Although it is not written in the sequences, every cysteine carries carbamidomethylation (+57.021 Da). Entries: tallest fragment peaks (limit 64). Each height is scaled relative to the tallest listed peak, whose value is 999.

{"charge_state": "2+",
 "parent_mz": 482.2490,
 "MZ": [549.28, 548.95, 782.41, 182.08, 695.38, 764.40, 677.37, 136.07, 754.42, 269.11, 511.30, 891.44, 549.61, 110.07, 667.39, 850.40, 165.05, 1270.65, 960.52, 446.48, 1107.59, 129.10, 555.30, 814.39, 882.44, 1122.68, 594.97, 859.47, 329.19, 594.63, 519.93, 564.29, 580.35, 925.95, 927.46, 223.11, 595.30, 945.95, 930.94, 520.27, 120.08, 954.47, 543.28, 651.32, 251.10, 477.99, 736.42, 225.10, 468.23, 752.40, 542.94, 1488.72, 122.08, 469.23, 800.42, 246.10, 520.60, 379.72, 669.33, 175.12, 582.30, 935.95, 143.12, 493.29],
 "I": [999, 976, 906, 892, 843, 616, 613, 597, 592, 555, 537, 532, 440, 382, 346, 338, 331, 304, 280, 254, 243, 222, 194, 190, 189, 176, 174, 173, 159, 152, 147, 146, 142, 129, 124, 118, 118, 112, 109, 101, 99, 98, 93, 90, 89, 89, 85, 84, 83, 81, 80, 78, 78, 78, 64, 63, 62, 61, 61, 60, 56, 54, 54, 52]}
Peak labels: 136.07 [imm. Y]; 182.08 [y(1)]; 251.10 [y(2)-H2O]; 269.11 [y(2)]; 493.29 [b(5)-H2O]; 511.30 [b(5)]; 582.30 [int PRGSPS]; 667.39 [a(7)]; 677.37 [b(7)-H2O]; 695.38 [b(7)]; 754.42 [a(8)]; 764.40 [b(8)-H2O]; 782.41 [b(8)]; 850.40 [y(8)]
Peptide call: LPRGSPSSY
Conf.: highly likely
Modified residues: none
Monoisotopic mass: 962.4821 Da
Bonds covered: 4 of 8
From protein: Unconventional myosin-XIX (MYO19, Q96H55)
Protein positions: 892-900
Observed mass: 962.483 Da
Order not fixed by the main ion series: P2-S5, P6-S7

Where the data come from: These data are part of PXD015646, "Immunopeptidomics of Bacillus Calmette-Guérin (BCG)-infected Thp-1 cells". The sample: organism: Homo sapiens infected with Mycobacterium bovis BCG; strain: THP-1; material: macrophage-like cells (PMA-differentiated); treatment: infection with BCG-GFP; extract: HLA class I-bound peptides (W6/32 immunoprecipitation); fraction: pooled odd HPLC fractions. Data were acquired on peptides that had not been treated with a protease. Source instrument: Orbitrap Fusion Lumos.